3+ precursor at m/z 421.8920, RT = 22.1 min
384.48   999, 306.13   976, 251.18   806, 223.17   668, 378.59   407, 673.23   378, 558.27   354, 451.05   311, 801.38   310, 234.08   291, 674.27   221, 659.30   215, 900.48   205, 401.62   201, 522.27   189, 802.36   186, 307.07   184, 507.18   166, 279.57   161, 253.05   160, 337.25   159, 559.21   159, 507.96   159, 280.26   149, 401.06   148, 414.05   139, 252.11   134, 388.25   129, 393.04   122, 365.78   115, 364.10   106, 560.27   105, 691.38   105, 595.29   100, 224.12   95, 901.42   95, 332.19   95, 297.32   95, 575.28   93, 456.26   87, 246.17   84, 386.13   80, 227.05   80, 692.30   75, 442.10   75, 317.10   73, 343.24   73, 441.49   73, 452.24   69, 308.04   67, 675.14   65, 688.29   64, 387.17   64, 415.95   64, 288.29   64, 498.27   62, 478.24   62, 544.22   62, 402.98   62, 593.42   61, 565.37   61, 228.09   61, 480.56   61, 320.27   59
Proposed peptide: IHIVKDHDMR, probability 99%
Modified residues: none
Calculated monoisotopic mass: 1262.6554 Da
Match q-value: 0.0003
Precursor neutral mass: 1262.654 Da
Peaks accounted for: 223.17 a2, 251.18 b2, 306.13 y2, 337.25 y5++, 364.10 b3 or b9+++, 384.48 y9+++, 401.06 y6++, 451.05 y7++, 498.27 y8-H2O++, 507.18 y8++, 558.27 y4, 559.21 y4 isotope, 673.23 y5, 801.38 y6, 802.36 y6 isotope, 900.48 y7, 901.42 y7 isotope

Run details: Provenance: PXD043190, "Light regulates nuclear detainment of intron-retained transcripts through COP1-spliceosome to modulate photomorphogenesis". Sample: Arabidopsis thaliana. Conditions of this sample: genotype: DCS5 overexpression (YFP tag); treatment: immunoprecipitation bait DCS5 (YFP tag). The protease used was trypsin. The fragmentation method was HCD, and the measurements were made on Orbitrap Fusion. Fragment tolerance: 0.5 m/z.